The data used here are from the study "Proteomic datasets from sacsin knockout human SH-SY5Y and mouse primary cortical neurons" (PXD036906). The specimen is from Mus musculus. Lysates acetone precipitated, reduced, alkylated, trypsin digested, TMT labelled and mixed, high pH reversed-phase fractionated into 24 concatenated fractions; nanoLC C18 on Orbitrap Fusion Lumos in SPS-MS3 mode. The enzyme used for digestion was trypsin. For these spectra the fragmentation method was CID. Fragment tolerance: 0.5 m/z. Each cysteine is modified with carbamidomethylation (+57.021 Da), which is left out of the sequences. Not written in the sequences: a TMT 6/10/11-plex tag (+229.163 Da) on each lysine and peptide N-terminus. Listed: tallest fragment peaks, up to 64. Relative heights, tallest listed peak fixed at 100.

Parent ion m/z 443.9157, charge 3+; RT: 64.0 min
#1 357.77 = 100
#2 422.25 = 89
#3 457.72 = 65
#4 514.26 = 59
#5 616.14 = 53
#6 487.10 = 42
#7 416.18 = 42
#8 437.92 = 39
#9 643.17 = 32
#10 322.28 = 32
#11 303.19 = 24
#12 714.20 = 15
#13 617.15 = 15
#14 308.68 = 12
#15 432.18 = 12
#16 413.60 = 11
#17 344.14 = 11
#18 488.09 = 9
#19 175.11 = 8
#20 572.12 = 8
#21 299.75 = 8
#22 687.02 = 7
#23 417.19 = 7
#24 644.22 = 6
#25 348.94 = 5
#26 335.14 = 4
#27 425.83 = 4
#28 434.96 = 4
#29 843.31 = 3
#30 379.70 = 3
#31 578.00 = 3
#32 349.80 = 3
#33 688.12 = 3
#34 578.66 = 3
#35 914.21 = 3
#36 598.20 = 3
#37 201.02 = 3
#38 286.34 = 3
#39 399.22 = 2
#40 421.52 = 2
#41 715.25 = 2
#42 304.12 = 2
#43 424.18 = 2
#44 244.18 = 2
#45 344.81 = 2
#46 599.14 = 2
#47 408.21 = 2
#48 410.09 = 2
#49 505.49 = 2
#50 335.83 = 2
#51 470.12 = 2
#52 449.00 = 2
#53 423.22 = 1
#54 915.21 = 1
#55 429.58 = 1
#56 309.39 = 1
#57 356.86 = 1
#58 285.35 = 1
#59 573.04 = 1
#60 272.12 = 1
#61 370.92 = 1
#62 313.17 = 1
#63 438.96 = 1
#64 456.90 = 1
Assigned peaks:
y1 +R: 175.11
y2 +Q: 303.19
y3 +L: 416.18
y4 +A: 487.10
y5 +E: 616.14
y5^2: 308.68
y6^2 +A: 344.14
y7^2 +A: 379.70
b3 +DLN: 572.12
b4 +A: 643.17
b5 +A: 714.20
b5^2: 357.77
b6 +E: 843.31
b6^2: 422.25
b7 +A: 914.21
b7^2: 457.72
b8^2 +L: 514.26
y5-H2O: 598.20
y6-H2O^2: 335.14
b6-H2O^2 or b6-NH3^2: 413.60
prec-H2O^3: 437.92
y3 M+1: 417.19
y4 M+1: 488.09
b3 M+1: 573.04
y5 M+1: 617.15
b4 M+1: 644.22
b5 M+1: 715.25
b7 M+1: 915.21
Putative IDs: {"DLNAAEALQR": 0.99}
Mods: only the fixed ones | Calculated mass: 1328.7251 Da | Backbone bonds with an ion: 7 of 9 | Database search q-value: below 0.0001 | Protein match: Spectrin beta chain (Sptbn2, Q68FG2) | Residues: 1831-1840 | Taxon: Mus musculus